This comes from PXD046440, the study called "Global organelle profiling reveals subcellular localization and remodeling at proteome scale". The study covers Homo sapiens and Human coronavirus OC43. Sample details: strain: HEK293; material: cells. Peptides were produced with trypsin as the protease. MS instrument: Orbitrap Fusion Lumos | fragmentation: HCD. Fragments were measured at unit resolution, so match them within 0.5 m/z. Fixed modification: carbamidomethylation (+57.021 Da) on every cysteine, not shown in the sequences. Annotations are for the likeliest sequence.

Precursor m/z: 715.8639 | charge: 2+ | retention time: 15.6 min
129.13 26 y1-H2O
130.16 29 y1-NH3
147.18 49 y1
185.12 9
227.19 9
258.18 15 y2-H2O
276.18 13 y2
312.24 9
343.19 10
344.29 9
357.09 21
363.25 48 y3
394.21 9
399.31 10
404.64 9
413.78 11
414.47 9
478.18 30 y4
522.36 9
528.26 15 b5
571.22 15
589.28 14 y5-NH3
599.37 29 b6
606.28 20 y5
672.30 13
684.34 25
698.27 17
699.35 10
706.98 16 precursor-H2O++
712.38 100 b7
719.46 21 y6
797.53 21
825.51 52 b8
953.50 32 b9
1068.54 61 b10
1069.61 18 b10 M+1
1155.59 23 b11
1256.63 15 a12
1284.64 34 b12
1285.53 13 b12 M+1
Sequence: GRAENALLQDSEK (very strong)
Mods: none; Elemental formula: C58H99N19O23; Monoisotopic mass: 1429.7161 Da; Error: -2.0 ppm; Intensity explained: 75%; Bond coverage: 8 of 12; Protein: Inactive tyrosine-protein kinase PEAK1 (PEAK1, Q9H792); Residues: 1018-1030; Neutral mass: 1429.713 Da; Order taken from the database: G1-N5